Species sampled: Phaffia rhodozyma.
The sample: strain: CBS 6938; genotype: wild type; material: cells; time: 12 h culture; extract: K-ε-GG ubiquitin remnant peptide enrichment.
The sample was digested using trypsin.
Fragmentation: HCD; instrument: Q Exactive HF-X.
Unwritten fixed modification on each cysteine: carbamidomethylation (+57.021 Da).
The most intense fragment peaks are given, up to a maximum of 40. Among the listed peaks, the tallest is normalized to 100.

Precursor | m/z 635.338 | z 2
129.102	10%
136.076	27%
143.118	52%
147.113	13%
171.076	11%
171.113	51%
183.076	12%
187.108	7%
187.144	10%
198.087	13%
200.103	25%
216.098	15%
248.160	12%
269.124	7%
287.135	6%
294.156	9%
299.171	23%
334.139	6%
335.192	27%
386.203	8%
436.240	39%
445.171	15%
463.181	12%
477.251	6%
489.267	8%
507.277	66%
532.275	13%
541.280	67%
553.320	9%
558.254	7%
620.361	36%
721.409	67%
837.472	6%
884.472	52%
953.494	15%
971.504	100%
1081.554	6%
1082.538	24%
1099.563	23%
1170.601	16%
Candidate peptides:
1. VAQSYTIATSTK (confidence 99%)
Molecular formula: C55H92N14O20
Theoretical neutral mass: 1268.6612 Da
Bonds covered: 11 of 11
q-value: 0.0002
Residues the ladder does not order: none
Peak labels:
y1-H2O: 129.102
Y immonium: 136.076
a2: 143.118
y1: 147.113
b2: 171.113
int. QS-H2O: 198.087
int. AQ: 200.103
int. QS: 216.098
y2: 248.160
int. AQS-H2O: 269.124
int. AQS: 287.135
b3: 299.171
y3: 335.192
b4: 386.203
y4: 436.240
y9-H2O 2+: 477.251
y5-H2O: 489.267
y5: 507.277
y10-H2O 2+: 541.280
y6: 620.361
y7: 721.409
y8: 884.472
y9-H2O: 953.494
y9: 971.504
y10-H2O: 1081.554
y10-NH3: 1082.538
y10: 1099.563
y11: 1170.601